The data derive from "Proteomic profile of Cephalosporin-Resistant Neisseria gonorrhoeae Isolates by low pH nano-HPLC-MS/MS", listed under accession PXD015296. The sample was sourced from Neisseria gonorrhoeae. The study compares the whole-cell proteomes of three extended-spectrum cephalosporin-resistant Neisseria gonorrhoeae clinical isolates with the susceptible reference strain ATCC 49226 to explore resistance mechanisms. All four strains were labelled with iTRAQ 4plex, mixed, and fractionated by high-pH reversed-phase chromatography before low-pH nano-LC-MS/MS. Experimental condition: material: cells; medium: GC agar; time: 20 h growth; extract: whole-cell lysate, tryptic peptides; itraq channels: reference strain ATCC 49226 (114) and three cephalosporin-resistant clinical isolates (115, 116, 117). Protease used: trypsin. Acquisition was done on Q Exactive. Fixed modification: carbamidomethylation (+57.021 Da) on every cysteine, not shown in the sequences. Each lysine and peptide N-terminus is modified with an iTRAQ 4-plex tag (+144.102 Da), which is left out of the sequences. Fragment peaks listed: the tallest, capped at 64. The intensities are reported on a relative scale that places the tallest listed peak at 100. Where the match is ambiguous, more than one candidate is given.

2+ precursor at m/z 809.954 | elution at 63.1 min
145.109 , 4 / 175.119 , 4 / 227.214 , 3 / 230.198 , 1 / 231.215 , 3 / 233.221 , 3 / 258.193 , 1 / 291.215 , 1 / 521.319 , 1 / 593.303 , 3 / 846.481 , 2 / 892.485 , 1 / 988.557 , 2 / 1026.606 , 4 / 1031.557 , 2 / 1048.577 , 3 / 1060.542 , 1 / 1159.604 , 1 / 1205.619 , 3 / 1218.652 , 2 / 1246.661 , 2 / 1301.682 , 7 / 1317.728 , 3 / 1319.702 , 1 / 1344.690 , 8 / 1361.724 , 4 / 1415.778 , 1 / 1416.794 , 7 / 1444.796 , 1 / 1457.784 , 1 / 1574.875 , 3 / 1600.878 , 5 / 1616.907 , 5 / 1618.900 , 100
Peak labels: {"y1 +R": 175.119, "y10": 1026.606, "y13 +PTD(+21.98)": 1361.724, "b1 +I": 258.193, "b4 +PTD(+21.98)": 593.303, "b11": 1246.661, "b13 +VV": 1444.796, "y13-NH3": 1344.690, "a1": 230.198, "a11": 1218.652, "a13": 1416.794, "precursor": 1618.900, "intact tag": 145.109}
Possible identities:
1) IPTDNGLQAVAVVR plus a sodium ion in place of a proton (+21.982 Da), site not determined - toss-up, 40%